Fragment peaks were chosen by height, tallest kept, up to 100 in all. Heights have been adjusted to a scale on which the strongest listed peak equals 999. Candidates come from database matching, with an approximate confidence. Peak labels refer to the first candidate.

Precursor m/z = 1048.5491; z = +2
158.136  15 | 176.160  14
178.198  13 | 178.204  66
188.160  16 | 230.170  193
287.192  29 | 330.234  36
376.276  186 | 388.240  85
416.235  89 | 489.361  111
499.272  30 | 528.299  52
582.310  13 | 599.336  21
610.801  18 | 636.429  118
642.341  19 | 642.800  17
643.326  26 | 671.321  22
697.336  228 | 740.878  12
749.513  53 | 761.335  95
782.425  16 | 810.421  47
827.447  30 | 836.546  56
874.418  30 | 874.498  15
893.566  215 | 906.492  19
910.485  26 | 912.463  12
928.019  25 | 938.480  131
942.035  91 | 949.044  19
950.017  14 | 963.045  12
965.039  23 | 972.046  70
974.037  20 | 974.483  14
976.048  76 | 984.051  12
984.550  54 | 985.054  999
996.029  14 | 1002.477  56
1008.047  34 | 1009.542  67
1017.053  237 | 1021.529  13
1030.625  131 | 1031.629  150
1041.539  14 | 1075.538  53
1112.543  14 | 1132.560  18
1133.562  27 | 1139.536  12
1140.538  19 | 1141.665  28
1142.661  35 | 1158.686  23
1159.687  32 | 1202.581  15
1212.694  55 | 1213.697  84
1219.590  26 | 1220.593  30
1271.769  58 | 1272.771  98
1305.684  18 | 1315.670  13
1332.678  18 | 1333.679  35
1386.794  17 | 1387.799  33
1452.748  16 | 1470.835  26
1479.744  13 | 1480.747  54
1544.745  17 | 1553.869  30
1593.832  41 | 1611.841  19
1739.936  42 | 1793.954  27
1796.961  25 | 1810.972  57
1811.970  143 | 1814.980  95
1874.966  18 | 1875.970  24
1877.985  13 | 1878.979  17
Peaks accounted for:
| m/z | ion |
|---|---|
| 376.276 | y1+ +K(+229.16) |
| 489.361 | y2+ +L |
| 636.429 | y3+ +F |
| 749.513 | y4+ +L |
| 836.546 | y5+ +S |
| 893.566 | y6+ +G |
| 1030.625 | y7+ +H |
| 1158.686 | y8+ +Q |
| 1271.769 | y9+ +L |
| 1386.794 | y10+ +D |
| 287.192 | b1+ +(+229.16)-G |
| 416.235 | b2+ +E |
| 1141.665 | y8-NH3+ |
| 499.272 | b3-CH4SO+ |
| 761.335 | b5-CH4SO+ |
| 874.418 | b6-CH4SO+ |
| 1002.477 | b7-CH4SO+ |
| 1139.536 | b8-CH4SO+ |
| 388.240 | a2+ |
| 230.170 | tag ion |
| 1031.629 | y7+ isotope |
| 1142.661 | y8-NH3+ isotope |
| 1159.687 | y8+ isotope |
Candidates:
  (+229.16)-GEM(+15.99)M(+15.99)DLQHGSLFLK(+229.16) (99%)
Formula: C86[13C]8H152N20[15N]2O27S2
Theoretical neutral mass: 2095.0848 Da
Explained intensity: 32%
Cleavages seen: 12 of 13
Protein: L-lactate dehydrogenase A chain (Ldha, P06151)
Position in protein: 60-73
Observed mass: 2095.084 Da

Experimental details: Organism of origin: Mus musculus. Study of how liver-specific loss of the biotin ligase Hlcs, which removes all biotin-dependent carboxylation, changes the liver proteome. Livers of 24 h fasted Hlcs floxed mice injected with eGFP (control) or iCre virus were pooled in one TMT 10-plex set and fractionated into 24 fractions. The protein sample was treated with trypsin for digestion. The mass spectrometer used was Orbitrap Fusion Lumos, with HCD as the fragmentation method.